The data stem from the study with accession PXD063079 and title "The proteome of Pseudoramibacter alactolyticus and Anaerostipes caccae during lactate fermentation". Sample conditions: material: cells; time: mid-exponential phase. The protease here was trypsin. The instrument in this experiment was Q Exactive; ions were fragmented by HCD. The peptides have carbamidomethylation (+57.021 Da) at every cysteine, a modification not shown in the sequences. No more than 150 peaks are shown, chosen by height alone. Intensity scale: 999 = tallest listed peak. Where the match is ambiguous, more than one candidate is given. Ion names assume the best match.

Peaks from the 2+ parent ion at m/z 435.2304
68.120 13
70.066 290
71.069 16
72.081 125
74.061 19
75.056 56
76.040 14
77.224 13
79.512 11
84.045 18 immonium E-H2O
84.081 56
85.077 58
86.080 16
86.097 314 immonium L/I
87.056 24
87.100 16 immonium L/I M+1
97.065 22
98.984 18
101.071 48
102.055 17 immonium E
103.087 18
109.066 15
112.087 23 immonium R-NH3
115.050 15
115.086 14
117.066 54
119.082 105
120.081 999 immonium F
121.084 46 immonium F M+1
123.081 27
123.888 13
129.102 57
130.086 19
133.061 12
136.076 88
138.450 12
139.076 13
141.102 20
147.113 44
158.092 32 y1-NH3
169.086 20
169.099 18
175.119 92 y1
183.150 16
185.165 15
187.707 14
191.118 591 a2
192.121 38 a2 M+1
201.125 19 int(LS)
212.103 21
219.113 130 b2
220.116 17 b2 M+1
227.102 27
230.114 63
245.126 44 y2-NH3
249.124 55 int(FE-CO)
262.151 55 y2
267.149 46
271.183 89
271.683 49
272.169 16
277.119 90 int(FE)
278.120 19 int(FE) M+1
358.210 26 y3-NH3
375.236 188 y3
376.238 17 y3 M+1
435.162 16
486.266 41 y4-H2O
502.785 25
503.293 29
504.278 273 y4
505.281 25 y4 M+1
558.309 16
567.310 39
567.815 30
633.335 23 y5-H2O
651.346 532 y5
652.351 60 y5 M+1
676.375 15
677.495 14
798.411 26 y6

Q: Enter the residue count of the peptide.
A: A total of 7 residues.

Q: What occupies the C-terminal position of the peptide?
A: That is arginine (R).

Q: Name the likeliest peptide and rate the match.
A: AFFELSR [high]

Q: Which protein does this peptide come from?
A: Tryptophan synthase beta chain (trpB, B0MDJ5, Anaerostipes caccae), residues 343 to 349.

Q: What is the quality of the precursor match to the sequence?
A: Referenced to the computed m/z of 435.2294, the error is +2.2 ppm.

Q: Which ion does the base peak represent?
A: m/z 120.081 is labelled immonium F, which refers to the immonium ion of phenylalanine.